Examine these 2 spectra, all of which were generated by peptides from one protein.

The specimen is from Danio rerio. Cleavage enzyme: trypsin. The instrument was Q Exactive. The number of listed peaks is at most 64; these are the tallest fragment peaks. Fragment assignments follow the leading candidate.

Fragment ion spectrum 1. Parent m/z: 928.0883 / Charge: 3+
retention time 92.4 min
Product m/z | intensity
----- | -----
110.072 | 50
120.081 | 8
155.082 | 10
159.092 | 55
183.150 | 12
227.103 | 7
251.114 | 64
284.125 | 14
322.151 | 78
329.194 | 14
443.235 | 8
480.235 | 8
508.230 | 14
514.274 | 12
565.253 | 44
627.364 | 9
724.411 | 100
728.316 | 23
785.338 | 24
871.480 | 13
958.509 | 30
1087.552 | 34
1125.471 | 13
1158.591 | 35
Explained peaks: 724.411 (y7) | 322.151 (b3) | 251.114 (b2) | 159.092 (imm. W) | 110.072 (imm. H) | 565.253 (b5) | 1158.591 (y11) | 1087.552 (y10) | 958.509 (y9) | 785.338 (b7) | 728.316 (b6) | 284.125 (PAD internal) | 508.230 (b4) | 329.194 (y3) | 871.480 (y8) | 1125.471 (b11) | 514.274 (y5) | 155.082 (GP internal) | 627.364 (y6) | 120.081 (imm. F) | 480.235 (a4) | 443.235 (y4) | 227.103 (PE internal)
Proposed sequence: [Acetyl]-AHAWGYGPADGPESWAESFPIANGPR, 0.99

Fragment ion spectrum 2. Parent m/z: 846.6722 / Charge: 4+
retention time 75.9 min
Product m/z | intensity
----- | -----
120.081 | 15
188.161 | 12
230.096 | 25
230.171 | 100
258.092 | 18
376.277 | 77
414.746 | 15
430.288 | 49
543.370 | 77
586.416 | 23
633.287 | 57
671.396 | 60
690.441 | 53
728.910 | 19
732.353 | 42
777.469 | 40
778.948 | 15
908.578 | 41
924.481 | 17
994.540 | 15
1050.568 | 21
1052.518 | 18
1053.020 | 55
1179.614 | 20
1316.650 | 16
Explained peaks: 230.171 (whole tag) | 376.277 (y1) | 543.370 (b3) | 671.396 (y9^2) | 690.441 (b4) | 430.288 (b2) | 908.578 (y6) | 777.469 (b5) | 230.096 (PC[Carbamidomethyl]-28 internal) | 586.416 (y3) | 1050.568 (b8) | 1179.614 (b9) | 728.910 (y10^2) | 1052.518 (y15^2) | 258.092 (PC[Carbamidomethyl] internal) | 120.081 (imm. F)
Proposed sequence: [TMT6plex]-SLLFSSEGETPC[Carbamidomethyl]C[Carbamidomethyl]MVDNYRPPQPLK[TMT6plex], 0.99

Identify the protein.
Carbonic anhydrase (cahz, Q92051).

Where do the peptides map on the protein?
AHAWGYGPADGPESWAESFPIANGPR (2-27), SLLFSSEGETPCCMVDNYRPPQPLK (227-251).

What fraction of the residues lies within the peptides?
51/260 residues (20%).